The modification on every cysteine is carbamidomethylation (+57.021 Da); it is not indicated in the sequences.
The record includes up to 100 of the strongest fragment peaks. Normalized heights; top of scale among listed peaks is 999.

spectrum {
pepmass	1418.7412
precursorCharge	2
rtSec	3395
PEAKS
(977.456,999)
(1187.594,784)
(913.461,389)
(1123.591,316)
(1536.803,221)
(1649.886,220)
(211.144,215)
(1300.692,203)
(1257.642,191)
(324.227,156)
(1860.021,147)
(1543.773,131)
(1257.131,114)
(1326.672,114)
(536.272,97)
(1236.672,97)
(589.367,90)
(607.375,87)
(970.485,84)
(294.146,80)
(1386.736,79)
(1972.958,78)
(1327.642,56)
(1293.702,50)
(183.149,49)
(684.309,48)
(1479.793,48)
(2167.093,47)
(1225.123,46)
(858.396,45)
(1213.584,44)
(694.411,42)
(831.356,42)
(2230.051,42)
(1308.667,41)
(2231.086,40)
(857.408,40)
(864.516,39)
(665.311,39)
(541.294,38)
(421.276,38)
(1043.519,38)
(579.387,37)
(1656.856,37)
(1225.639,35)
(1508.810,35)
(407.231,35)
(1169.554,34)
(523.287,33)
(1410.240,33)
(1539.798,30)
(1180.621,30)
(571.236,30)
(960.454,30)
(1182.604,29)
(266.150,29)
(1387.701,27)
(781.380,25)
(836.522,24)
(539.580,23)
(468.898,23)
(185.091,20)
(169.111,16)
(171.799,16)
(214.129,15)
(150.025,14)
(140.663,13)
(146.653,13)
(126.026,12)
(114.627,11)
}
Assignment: PLLPSVSGLGGSDLGWLPIPSQEELM(ox)K (prob. 0.99)
Calculated monoisotopic mass: 2835.4728 Da
Precursor error: -1.8 ppm
Intensity explained: 80%
Bond coverage: 16 of 26
Source protein: Forkhead box protein I1 (FOXI1, Q12951)
Protein's organism: Homo sapiens
Measured neutral mass: 2835.468 Da
Residues the ladder does not order: P1-L2, S5-V6, G10-D13, G15-W16, P18-I19, P20-Q22, M26-K27
Matched peaks:
- a2, 183.149
- PS internal, 185.091
- b2, 211.144
- y2, 294.146
- b3, 324.227
- y3, 407.231
- b4, 421.276
- PIPSQ internal, 523.287
- y4, 536.272
- PSVSGL internal, 541.294
- PSQEE internal, 571.236
- a6, 579.387
- b6-H2O, 589.367
- b6, 607.375
- y5, 665.311
- b7, 694.411
- a9, 836.522
- b9, 864.516
- y8-CH4SO, 913.461
- y8, 977.456
- y19²⁺, 1043.519
- y10-CH4SO, 1123.591
- b13, 1180.621
- y10, 1187.594
- y24-CH4SO²⁺, 1225.123
- y11-CH4SO, 1236.672
- y24²⁺, 1257.131
- y24²⁺+i, 1257.642
- b14, 1293.702
- p-CH4SO²⁺, 1386.736
- a16, 1508.810
- b16, 1536.803
- y13, 1543.773
- b17, 1649.886
- y14, 1656.856
- b19, 1860.021
- y18, 1972.958

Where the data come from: Sample organism: Homo sapiens. Enzymatic digestion was performed using trypsin. Acquired with HCD fragmentation.